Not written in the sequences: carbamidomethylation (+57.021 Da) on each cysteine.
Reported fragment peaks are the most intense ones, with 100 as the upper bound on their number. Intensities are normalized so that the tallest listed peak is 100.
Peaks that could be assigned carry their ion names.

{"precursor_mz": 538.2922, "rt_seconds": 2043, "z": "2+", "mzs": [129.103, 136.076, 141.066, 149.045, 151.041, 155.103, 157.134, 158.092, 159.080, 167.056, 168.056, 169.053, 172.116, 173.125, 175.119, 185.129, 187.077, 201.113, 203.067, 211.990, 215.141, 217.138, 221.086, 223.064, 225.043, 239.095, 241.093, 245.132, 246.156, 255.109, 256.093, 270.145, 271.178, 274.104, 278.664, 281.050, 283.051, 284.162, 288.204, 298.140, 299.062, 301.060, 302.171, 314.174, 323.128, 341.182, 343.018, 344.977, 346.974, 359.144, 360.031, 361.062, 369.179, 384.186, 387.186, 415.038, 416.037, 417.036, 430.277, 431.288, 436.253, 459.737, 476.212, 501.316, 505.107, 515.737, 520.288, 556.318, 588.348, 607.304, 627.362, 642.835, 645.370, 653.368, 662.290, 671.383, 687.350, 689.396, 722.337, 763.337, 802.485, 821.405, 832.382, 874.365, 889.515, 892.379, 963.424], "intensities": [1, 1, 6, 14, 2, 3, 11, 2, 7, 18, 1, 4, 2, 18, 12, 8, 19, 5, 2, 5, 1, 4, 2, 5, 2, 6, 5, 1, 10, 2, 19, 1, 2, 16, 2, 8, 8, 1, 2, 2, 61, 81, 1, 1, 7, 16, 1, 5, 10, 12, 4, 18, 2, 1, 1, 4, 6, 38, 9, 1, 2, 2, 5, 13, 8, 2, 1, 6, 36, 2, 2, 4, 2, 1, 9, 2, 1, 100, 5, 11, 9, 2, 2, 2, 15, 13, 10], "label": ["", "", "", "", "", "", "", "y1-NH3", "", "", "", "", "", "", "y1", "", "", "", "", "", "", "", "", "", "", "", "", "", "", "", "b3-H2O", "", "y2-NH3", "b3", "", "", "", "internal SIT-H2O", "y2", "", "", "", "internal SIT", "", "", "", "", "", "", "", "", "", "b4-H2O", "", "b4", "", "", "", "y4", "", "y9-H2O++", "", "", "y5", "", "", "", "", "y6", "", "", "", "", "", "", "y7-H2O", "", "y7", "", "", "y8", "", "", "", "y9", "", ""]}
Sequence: ADSITSAAAIR (0.99)
Chemical formula: C44H78N14O17 | Share of listed intensity explained: 31% | Cleavages seen: 8 of 10 | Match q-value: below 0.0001 | From protein: Diaminopimelate epimerase (dapF, Q57AW6) | Residues whose order the peaks leave open: A1-D2
Likely co-fragmented peptide: LAETWDDAR, charge 2, m/z 538.76; its peaks: 185.129 b2, 246.156 y2, 314.174 b3, 476.212 y4, 662.290 y5, 763.337 y6, 892.379 y7, 963.424 y8

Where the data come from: The sample under study is from Brucella abortus. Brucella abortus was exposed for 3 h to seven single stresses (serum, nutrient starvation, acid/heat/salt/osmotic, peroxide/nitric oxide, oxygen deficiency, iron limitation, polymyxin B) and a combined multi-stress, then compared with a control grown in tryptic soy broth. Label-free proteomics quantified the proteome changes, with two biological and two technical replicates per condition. Digestion was done with trypsin. The instrument in this experiment was Q Exactive.